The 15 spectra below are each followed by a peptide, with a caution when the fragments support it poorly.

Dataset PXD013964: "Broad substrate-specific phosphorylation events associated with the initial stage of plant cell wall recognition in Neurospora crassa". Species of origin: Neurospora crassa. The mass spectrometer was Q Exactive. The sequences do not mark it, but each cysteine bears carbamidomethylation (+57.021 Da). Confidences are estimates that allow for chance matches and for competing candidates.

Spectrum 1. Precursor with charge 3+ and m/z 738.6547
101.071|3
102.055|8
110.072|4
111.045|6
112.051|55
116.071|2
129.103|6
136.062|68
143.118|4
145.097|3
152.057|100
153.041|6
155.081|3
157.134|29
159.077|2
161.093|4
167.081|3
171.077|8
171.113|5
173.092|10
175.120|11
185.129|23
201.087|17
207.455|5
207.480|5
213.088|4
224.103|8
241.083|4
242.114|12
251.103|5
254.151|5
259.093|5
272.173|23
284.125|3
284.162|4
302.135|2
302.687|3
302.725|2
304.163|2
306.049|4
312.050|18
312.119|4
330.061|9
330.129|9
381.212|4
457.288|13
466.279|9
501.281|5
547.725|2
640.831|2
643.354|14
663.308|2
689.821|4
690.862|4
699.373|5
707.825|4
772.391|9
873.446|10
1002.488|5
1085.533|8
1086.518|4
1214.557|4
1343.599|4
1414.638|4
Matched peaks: 102.055 -> imm E; 157.134 -> a2+; 175.120 -> y1+; 185.129 -> b2+; 254.151 -> b3-H2O+; 272.173 -> y2+; 284.125 -> TAE-H2O internal; 302.135 -> TAE internal; 312.119 -> AEE-H2O internal; 330.129 -> AEE internal; 457.288 -> y4+; 643.354 -> y6+; 707.825 -> y13-H3PO4++; 772.391 -> y7+; 873.446 -> y8+; 1002.488 -> y9+; 1085.533 -> y10-H3PO4+; 1086.518 -> y10-H3PO4+ 13C; 1214.557 -> y11-H3PO4+; 1343.599 -> y12-H3PO4+; 1414.638 -> y13-H3PO4+
Match: LASTAEEAEET[Phospho]ETEGEGKPR (very likely, 90%)
Order taken from the database: L1-A2, S3-T11, G15-E16, G17-K18

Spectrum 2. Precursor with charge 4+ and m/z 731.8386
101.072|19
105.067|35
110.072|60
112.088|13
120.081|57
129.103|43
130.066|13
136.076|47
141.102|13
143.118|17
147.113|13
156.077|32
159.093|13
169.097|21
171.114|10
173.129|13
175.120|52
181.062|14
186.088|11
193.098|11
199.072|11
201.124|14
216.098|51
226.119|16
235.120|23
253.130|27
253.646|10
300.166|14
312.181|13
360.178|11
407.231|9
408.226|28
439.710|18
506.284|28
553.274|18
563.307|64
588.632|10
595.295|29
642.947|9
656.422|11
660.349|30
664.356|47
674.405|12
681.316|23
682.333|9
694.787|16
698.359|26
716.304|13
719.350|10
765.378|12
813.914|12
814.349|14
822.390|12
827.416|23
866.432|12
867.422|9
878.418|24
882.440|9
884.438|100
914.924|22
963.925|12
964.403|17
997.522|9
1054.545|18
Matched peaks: nothing assigned
Match: no confident match

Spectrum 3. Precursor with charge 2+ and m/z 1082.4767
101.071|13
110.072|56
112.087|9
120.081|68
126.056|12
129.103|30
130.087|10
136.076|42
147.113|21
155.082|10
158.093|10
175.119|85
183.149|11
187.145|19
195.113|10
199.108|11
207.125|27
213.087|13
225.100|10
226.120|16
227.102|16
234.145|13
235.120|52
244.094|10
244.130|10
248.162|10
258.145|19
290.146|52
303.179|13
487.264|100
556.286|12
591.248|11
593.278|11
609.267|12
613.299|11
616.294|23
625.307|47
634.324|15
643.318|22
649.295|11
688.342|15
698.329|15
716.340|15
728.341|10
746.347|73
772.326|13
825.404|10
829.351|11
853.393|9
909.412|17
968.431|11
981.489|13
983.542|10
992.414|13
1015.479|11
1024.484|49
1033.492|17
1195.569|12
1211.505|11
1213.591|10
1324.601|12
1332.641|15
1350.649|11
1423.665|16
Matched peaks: 101.071 -> imm Q; 110.072 -> imm H; 112.087 -> imm R-NH3; 120.081 -> imm F; 158.093 -> y1-NH3+; 175.119 -> y1+; 258.145 -> b3+; 303.179 -> y2+; 487.264 -> y4+; 556.286 -> y5-H3PO4+; 643.318 -> y6-H3PO4+; 688.342 -> a7+; 698.329 -> b7-H2O+; 716.340 -> b7+; 825.404 -> a8+; 853.393 -> b8+; 968.431 -> b9+; 1033.492 -> prec-H3PO4++; 1211.505 -> b11+; 1213.591 -> y11-H3PO4+; 1324.601 -> b12+; 1350.649 -> y12-H3PO4+; 1423.665 -> b13+
Match: SGIFSSHHDDQLVSS[Phospho]PSQR (very likely, 95%)
Order taken from the database: S1-I3, F4-H7, D10-Q11, S14-S15, P16-S17

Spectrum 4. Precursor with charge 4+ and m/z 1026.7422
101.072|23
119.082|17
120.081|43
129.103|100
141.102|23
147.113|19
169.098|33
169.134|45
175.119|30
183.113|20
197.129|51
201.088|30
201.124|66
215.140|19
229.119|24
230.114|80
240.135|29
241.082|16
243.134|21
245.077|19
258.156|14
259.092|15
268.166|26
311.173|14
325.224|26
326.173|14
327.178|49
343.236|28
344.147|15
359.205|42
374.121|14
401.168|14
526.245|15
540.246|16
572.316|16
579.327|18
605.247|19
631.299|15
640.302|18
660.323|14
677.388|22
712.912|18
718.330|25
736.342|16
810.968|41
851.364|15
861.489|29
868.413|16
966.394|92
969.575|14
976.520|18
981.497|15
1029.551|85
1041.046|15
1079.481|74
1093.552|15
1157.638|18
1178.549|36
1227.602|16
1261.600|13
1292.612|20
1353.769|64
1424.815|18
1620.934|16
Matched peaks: nothing assigned
Match: unassigned

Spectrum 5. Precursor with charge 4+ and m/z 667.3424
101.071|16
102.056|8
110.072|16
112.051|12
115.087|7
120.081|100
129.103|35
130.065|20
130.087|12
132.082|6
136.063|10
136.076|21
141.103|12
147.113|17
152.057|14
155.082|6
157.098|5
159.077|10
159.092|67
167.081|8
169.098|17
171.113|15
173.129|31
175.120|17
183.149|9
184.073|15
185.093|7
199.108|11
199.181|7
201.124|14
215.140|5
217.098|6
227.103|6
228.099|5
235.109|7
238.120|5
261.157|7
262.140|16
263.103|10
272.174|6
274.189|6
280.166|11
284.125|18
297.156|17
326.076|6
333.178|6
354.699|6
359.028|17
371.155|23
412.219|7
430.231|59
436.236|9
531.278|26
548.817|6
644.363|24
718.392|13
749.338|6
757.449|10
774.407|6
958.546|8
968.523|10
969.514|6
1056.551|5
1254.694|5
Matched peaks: 101.071 -> imm Q; 129.103 -> y1-H2O+; 130.087 -> y1-NH3+; 147.113 -> y1+; 159.077 -> b2+; 159.092 -> imm W; 228.099 -> b3-H3PO4+; 262.140 -> y2+; 284.125 -> PAD internal; 297.156 -> PAQ internal; 326.076 -> b3+; 333.178 -> y3+; 371.155 -> PTGD internal; 412.219 -> y4-H2O+; 430.231 -> y4+; 531.278 -> y5+; 644.363 -> y6+; 749.338 -> b7+; 757.449 -> y7+; 958.546 -> b10-H3PO4+; 1254.694 -> b13-H3PO4+
Match: TGS[Phospho]PLGRPPLPAQPTGDWLITPADK via the M+1 peak (near certain, 98%)
Order taken from the database: T1-G2, P4-R7, P8-W18

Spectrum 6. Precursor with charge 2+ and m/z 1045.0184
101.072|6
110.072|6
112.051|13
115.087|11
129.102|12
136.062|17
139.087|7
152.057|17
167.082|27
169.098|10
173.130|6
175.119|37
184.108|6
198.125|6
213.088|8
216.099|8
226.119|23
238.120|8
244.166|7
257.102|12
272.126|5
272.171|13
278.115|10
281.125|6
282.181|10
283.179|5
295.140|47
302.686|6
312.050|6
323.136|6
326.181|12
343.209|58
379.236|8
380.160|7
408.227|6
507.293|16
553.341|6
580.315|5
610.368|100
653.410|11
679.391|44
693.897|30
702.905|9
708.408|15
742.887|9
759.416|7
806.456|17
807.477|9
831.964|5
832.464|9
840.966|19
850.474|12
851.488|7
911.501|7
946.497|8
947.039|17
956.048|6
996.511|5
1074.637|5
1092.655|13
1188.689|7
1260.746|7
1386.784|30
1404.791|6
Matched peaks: 101.072 -> imm Q; 169.098 -> PA internal; 175.119 -> y1+; 198.125 -> PQ-CO internal; 216.099 -> TGG internal; 226.119 -> PQ internal; 282.181 -> b3-H3PO4+; 326.181 -> y3-NH3+; 343.209 -> y3+; 379.236 -> b4-H3PO4+; 380.160 -> b3+; 507.293 -> b5-H3PO4+; 610.368 -> y6+; 679.391 -> y7-H3PO4+; 693.897 -> y15-H3PO4++; 742.887 -> y15++; 806.456 -> y17-H3PO4++; 807.477 -> y8-H3PO4+; 946.497 -> y19-H3PO4++; 1074.637 -> y11-H3PO4+; 1188.689 -> y13-H3PO4+; 1386.784 -> y15-H3PO4+
Match: VIS[Phospho]PQPTGGGPLKS[Phospho]PGLPAR (near certain, 99%)
Order taken from the database: V1-S3, P4-Q5, P6-S14, P15-L17, P18-A19

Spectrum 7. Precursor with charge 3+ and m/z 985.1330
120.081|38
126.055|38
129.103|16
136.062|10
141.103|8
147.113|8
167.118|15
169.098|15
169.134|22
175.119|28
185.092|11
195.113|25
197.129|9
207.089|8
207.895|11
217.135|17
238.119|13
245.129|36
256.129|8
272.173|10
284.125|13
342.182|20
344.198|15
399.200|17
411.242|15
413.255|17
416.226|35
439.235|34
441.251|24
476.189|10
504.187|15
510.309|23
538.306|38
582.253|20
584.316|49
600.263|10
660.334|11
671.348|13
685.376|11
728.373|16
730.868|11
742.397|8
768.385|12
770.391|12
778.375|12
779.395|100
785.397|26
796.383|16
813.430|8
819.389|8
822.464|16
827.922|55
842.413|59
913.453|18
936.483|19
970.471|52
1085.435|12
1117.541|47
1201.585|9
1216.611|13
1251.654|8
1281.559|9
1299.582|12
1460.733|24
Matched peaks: 120.081 -> imm F; 141.103 -> a2+; 167.118 -> PP-CO internal; 169.098 -> b2+; 169.134 -> PV-CO internal; 175.119 -> y1+; 185.092 -> SP internal; 195.113 -> PP internal; 197.129 -> PV internal; 217.135 -> PF-CO internal; 238.119 -> b3-H3PO4+; 245.129 -> PF internal; 256.129 -> GTP internal; 284.125 -> PGE internal; 342.182 -> PPF internal; 344.198 -> PFV internal; 399.200 -> y4-NH3+; 416.226 -> y4+; 439.235 -> PPPF internal; 441.251 -> PPFV internal; 476.189 -> a5+; 504.187 -> b5+; 538.306 -> PPPFV internal; 584.316 -> y6+; 671.348 -> y7+; 685.376 -> PPPFVF internal; 728.373 -> y8+; 730.868 -> y16++; 770.391 -> y17-H2O++; 779.395 -> y17++; 785.397 -> y9+; 827.922 -> y18++; 842.413 -> y10+; 913.453 -> y11+; 970.471 -> y12+; 1085.435 -> b12-H2O+; 1117.541 -> y13+; 1201.585 -> b14-H3PO4+; 1216.611 -> y14+; 1281.559 -> b14-H2O+; 1460.733 -> y16+
Match: APS[Phospho]PAPGEGTGTPVPPPFVFGAGGGSPAPSGR (very likely, 90%); APSPAPGEGTGT[Phospho]PVPPPFVFGAGGGSPAPSGR (long shot, 5%)
Order taken from the database: A1-P2, S3-A5, P6-V14, P17-F18, P27-A28, P29-G31

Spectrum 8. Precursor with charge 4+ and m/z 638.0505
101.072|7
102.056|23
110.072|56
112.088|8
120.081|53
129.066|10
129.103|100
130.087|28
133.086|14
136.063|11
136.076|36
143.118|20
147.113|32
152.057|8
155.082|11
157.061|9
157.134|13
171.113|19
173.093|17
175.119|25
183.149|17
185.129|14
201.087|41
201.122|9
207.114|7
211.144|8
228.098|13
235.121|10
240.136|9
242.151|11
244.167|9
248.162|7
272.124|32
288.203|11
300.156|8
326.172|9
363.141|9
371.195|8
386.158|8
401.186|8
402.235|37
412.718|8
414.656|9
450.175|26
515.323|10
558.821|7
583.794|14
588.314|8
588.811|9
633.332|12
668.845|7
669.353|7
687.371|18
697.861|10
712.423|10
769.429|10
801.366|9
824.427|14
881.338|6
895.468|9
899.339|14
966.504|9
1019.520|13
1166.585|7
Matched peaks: nothing assigned
Match: none found

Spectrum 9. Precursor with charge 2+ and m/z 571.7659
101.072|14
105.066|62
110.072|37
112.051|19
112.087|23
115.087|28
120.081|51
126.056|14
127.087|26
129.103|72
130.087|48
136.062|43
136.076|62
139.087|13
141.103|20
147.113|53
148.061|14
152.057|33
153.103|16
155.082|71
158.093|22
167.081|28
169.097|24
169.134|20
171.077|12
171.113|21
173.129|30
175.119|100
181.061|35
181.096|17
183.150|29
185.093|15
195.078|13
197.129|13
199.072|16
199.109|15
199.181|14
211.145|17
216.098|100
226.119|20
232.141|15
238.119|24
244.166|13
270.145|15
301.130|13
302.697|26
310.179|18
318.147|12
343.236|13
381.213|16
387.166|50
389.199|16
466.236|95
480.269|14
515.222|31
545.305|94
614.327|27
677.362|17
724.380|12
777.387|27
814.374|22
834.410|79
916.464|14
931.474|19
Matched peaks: 112.087 -> imm R-NH3; 136.076 -> imm Y; 158.093 -> y1-NH3+; 175.119 -> y1+; 183.150 -> a2+; 211.145 -> b2+; 270.145 -> PAT internal; 318.147 -> PGY internal; 389.199 -> y7-H3PO4++; 466.236 -> y9-H3PO4++; 515.222 -> y9++; 545.305 -> y5+; 614.327 -> y6-H3PO4+; 777.387 -> y7-H3PO4+; 834.410 -> y8-H3PO4+; 931.474 -> y9-H3PO4+
Match: IPGYS[Phospho]PATTR (near certain, 99%)
Order taken from the database: G3-S5, P6-T9

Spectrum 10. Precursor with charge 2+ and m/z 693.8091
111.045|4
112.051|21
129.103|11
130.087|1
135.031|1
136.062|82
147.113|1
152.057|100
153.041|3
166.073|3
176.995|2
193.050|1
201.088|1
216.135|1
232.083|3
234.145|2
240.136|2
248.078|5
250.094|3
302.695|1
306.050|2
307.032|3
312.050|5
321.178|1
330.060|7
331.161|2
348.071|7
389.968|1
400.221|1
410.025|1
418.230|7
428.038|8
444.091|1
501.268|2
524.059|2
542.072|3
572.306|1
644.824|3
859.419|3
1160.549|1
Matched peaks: nothing assigned
Match: unknown

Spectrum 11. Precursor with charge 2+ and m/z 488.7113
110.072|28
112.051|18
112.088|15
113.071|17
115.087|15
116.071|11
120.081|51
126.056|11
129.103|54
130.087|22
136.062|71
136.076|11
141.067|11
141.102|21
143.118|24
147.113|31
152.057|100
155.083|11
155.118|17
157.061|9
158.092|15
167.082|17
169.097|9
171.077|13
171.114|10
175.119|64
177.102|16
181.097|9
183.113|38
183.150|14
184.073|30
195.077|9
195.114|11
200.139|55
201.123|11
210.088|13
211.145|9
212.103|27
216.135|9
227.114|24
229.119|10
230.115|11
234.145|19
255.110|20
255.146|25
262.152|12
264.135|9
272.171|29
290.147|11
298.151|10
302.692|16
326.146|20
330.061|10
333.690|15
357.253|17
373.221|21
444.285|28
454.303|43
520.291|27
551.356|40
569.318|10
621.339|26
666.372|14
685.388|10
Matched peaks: 112.088 -> imm R-NH3; 120.081 -> imm F; 157.061 -> b2-H3PO4+; 158.092 -> y1-NH3+; 175.119 -> y1+; 255.146 -> y2-NH3+; 272.171 -> y2+; 373.221 -> y3+; 520.291 -> y4+; 621.339 -> y5+
Match: SS[Phospho]TTFTPR (toss-up, 50%); S[Phospho]STTFTPR (toss-up, 40%); SST[Phospho]TFTPR (long shot, 10%)

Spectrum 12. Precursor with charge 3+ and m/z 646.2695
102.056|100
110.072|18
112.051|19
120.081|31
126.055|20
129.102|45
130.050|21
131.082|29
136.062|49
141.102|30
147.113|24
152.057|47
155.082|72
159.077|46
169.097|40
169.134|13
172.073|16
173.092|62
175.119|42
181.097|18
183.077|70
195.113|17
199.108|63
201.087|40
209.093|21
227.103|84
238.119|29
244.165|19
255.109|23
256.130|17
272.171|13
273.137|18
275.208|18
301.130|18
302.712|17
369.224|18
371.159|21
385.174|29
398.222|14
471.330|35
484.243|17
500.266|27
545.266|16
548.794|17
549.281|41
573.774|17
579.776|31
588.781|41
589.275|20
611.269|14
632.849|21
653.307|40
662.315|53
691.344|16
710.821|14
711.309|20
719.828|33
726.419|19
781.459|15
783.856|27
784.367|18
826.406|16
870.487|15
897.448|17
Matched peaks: nothing assigned
Match: none found

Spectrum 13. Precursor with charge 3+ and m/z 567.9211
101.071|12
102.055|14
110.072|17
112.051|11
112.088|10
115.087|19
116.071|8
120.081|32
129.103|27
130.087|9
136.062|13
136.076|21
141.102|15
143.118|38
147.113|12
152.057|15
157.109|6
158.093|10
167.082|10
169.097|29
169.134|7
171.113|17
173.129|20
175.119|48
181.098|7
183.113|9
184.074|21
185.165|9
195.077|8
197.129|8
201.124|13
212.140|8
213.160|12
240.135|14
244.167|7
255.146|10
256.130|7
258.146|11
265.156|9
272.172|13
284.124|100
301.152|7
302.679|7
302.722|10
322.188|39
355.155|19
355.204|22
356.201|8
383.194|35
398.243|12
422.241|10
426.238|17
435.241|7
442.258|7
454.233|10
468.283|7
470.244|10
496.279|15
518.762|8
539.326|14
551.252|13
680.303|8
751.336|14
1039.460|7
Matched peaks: 101.071 -> imm Q; 102.055 -> imm E; 112.088 -> imm R-NH3; 120.081 -> imm F; 143.118 -> a2+; 157.109 -> y1-H2O+; 158.093 -> y1-NH3+; 171.113 -> b2+; 175.119 -> y1+; 240.135 -> b3-H2O+; 258.146 -> b3+; 322.188 -> y2+; 551.252 -> y4+; 680.303 -> y5+; 751.336 -> y6+
Match: AVSGIS[Phospho]VEQAENDFR (likely, 80%); AVS[Phospho]GISVEQAENDFR (long shot, 20%)

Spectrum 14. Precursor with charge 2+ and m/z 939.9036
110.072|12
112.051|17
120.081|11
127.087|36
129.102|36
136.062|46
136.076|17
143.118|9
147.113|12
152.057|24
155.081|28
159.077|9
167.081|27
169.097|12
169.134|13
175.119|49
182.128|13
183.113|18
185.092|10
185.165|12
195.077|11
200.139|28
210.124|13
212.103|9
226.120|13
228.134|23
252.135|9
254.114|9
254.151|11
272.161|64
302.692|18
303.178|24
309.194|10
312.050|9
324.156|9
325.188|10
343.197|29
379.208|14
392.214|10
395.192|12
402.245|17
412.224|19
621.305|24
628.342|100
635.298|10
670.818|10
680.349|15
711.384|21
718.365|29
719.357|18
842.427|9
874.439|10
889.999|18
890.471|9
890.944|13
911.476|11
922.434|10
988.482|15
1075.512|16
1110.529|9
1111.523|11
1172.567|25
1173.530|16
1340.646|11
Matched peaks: 136.076 -> imm Y; 159.077 -> b2+; 175.119 -> y1+; 254.151 -> b3-H2O+; 272.161 -> b3+; 303.178 -> y2+; 325.188 -> b4-H2O+; 343.197 -> b4+; 402.245 -> y3+; 628.342 -> y5+; 711.384 -> y6-H3PO4+; 874.439 -> y7-H3PO4+; 988.482 -> y9-H3PO4+; 1075.512 -> y10-H3PO4+; 1172.567 -> y11-H3PO4+
Match: TGIAVS[Phospho]PSGGYT[Phospho]PEVQR (near certain, 99%)
Order taken from the database: T1-G2, V5-T12, P13-E14

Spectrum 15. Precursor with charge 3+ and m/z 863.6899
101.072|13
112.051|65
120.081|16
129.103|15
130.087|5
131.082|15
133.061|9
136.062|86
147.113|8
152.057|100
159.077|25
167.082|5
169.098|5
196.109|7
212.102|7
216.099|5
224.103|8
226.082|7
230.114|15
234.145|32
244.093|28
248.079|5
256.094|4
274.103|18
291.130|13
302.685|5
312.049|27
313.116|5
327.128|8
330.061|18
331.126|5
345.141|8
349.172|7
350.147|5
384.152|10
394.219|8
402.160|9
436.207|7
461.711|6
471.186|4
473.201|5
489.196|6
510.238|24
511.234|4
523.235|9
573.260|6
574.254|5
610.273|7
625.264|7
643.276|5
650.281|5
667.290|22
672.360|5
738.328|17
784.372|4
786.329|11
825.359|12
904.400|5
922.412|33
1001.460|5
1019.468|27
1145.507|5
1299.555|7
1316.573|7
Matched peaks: 101.072 -> imm Q; 129.103 -> y1-H2O+; 130.087 -> y1-NH3+; 131.082 -> a2+; 147.113 -> y1+; 159.077 -> b2+; 212.102 -> TAG-H2O internal; 216.099 -> SAG internal; 230.114 -> TAG internal; 234.145 -> y2+; 244.093 -> AGD internal; 256.094 -> b3-H2O+; 274.103 -> b3+; 313.116 -> DQS-H2O internal; 327.128 -> DTQ-H2O internal; 331.126 -> DQS internal; 345.141 -> DTQ internal; 349.172 -> y3+; 384.152 -> b4-H2O+; 402.160 -> b4+; 436.207 -> y4+; 461.711 -> y10++; 471.186 -> b5-H2O+; 489.196 -> b5+; 510.238 -> y11++; 523.235 -> y5+; 573.260 -> y13-H3PO4++; 610.273 -> y6+; 643.276 -> b7-H2O+; 667.290 -> y7+; 738.328 -> y8+; 825.359 -> y9+; 904.400 -> y10-H2O+; 922.412 -> y10+; 1001.460 -> y11-H2O+; 1019.468 -> y11+; 1145.507 -> y13-H3PO4+; 1316.573 -> y15-H3PO4+
Match: SADQSTAGDTQIGNGS[Phospho]PPSAGSSSDSK (very likely, 95%)
Order taken from the database: S1-A2, T6-S16